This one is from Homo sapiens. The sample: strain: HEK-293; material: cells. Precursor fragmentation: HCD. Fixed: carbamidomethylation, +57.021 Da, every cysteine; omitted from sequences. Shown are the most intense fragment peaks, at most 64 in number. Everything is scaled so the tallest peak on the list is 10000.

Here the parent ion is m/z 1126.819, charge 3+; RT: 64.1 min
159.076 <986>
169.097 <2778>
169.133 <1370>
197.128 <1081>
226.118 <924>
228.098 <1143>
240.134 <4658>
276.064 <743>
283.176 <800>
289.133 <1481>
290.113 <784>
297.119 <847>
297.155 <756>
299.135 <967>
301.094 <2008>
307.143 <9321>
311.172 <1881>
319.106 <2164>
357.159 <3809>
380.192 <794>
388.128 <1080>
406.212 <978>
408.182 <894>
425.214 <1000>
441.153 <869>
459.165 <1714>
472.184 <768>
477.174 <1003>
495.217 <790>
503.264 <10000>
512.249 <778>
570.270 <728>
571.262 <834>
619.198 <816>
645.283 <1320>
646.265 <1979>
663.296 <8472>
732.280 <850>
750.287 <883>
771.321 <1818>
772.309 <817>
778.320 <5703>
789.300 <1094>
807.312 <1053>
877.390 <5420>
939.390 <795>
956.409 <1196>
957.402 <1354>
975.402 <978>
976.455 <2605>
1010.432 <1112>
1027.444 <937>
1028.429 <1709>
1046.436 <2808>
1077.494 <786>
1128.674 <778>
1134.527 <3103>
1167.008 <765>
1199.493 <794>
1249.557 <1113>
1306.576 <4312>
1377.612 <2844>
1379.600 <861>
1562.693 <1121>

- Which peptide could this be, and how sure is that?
  SACSACLGPAAPAAANSSGDGGAAGDGTVVDCPVCK
Est. probability: 0.99

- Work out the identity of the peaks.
    307.143 y2
  406.212 y3
  503.264 y4
  663.296 y5
  778.320 y6
  877.390 y7
  976.455 y8
  1134.527 y10
  1249.557 y11
  1306.576 y12
  1377.612 y13
  1562.693 y16
  1167.008 y25^2
  159.076 b2
  319.106 b3
  477.174 b5
  750.287 b7
  807.312 b8
  975.402 b10
  1046.436 b11
  289.133 y2-H2O
  646.265 y5-NH3
  645.283 y12-NH3^2
  301.094 b3-H2O
  388.128 b4-H2O
  459.165 b5-H2O
  619.198 b6-H2O
  732.280 b7-H2O
  789.300 b8-H2O
  1028.429 b11-H2O
  169.097 internal PA
  169.133 internal PV-CO
  197.128 internal PV
  226.118 internal GPA
  240.134 internal PAA
  276.064 internal DC
  297.155 internal GPAA
  311.172 internal AAPA
  357.159 internal CPV
  425.214 internal PAAAN
  472.184 internal VDCP
  512.249 internal PAAANS

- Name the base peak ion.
  The annotation at m/z 503.264 is y4, which stands for the last 4 residues (PVCK), charge 1+.

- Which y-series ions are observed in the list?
  y2, y3, y4, y5, y6, y7, y8, y10, y11, y12, y13, y16 and y25.

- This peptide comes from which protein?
  Transcription intermediary factor 1-beta (TRIM28, Q13263), residues 86 to 121.

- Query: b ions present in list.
  b2, b3, b5, b7, b8, b10 and b11.